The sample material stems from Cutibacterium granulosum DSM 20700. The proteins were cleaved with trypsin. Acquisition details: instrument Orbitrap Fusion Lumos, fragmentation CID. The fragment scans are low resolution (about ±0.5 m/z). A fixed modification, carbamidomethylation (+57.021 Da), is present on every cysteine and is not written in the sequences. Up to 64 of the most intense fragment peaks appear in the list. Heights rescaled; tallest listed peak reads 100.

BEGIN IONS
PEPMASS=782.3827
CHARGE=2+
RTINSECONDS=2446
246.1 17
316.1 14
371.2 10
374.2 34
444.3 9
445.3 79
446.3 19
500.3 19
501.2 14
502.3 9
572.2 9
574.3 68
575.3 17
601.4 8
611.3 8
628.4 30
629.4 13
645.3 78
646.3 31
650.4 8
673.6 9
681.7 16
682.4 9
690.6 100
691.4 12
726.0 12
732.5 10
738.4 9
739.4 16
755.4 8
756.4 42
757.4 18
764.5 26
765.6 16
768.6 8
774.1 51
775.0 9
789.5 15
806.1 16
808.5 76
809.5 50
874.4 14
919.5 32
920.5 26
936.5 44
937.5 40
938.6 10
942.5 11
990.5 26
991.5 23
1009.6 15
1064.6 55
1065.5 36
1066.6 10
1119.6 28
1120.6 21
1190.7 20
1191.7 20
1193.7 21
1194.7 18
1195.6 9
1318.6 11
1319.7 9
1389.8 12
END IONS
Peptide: IAWEQQYAEAQAR (high, 99%)
Modified residues: none; Calculated mass: 1562.7478 Da; Share of listed intensity explained: 70%; Observed mass: 1562.751 Da
Peak labels:
  246.1 y2
  371.2 b3
  374.2 y3
  445.3 y4
  446.3 y4 13C
  500.3 b4
  574.3 y5
  575.3 y5 13C
  611.3 b5-NH3
  628.4 b5
  629.4 b5 13C
  645.3 y6
  646.3 y6 13C
  690.6 y11++
  726.0 y12++
  738.4 b6-H2O
  739.4 b6-NH3
  756.4 b6
  757.4 b6 13C
  808.5 y7
  809.5 y7 13C
  919.5 b7
  936.5 y8
  990.5 b8
  1064.6 y9
  1065.5 y9 13C
  1119.6 b9
  1120.6 b9 13C
  1190.7 b10
  1193.7 y10
  1194.7 y10 13C
  1318.6 b11
  1319.7 b11 13C
  1389.8 b12